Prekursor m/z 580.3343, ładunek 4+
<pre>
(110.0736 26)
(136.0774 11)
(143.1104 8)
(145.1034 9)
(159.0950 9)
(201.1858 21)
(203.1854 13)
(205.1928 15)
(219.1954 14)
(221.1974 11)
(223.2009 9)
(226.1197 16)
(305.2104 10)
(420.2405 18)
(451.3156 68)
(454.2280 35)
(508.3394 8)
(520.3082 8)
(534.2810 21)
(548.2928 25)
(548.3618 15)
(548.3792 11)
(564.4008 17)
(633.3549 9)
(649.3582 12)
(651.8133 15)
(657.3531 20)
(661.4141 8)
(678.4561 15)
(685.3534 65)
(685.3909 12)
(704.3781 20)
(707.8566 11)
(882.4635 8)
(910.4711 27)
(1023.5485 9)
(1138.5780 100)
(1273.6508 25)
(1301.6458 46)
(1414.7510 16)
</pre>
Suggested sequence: (+304.21)-DGAHPQLDYILLNIK(+304.21)
ID confidence: very high, 99%
Mods: an iTRAQ 8-plex tag on the N-terminus and an iTRAQ 8-plex tag on K15 | Chemical formula: C92[13C]14H172N26[15N]2O29 | Calculated mass: 2317.3255 Da | Precursor error: -7.5 ppm | Explained intensity: 68% | Bonds covered: 11 of 14 | Protein match: VWFD domain-containing protein (MUC2, A0ABI7W5L6) | Residues: 85-99 | Observed mass: 2317.308 Da
Matched peaks:
ion	m/z
y1	451.3156
y2	564.4008
y3	678.4561
b1	420.2405
b3	548.2928
b4	685.3534
b6	910.4711
b7	1023.5485
b8	1138.5780
b9	1301.6458
b10	1414.7510
b10^2	707.8566
y3-NH3	661.4141
a3	520.3082
a9	1273.6508
int(PQ)	226.1197
int(PQLD)	454.2280
immonium H	110.0736
immonium Y	136.0774
cleaved tag	305.2104

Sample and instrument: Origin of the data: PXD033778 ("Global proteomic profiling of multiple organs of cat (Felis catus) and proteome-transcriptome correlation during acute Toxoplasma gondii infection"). The origin of the sample is Felis catus. Conditions of this sample: time: 7 days post-infection. The proteins underwent trypsin digestion. Instrument = TripleTOF 5600.